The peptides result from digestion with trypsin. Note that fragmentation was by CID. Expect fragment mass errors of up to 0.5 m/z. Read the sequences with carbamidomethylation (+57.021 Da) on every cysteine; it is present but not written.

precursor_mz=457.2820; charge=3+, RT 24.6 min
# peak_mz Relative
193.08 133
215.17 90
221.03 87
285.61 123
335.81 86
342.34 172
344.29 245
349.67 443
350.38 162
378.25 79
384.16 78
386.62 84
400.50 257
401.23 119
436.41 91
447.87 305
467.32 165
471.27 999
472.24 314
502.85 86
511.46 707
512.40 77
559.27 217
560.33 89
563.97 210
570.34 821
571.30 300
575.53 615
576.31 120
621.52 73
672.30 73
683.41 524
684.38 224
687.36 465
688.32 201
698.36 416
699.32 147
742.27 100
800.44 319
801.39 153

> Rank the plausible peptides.
#1 GYKPLQLVARPK, 99%

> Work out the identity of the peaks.
193.08	a2
221.03	b2
285.61	y5++
342.34	y6++
344.29	b6++
384.16	y10+++
401.23	b7++
471.27	y4
472.24	y4 13C
511.46	y9++
559.27	b5
560.33	b5 13C
563.97	b10++
570.34	y5
571.30	y5 13C
575.53	y10++
683.41	y6
684.38	y6 13C
687.36	b6
688.32	b6 13C
800.44	b7
801.39	b7 13C

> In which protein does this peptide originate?
NSG1 protein (NSG1, Q65Z22), residues 132 to 143 (not unique: other genes encoding it, 1).

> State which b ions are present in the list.
b2, b5, b6, b7 and b10.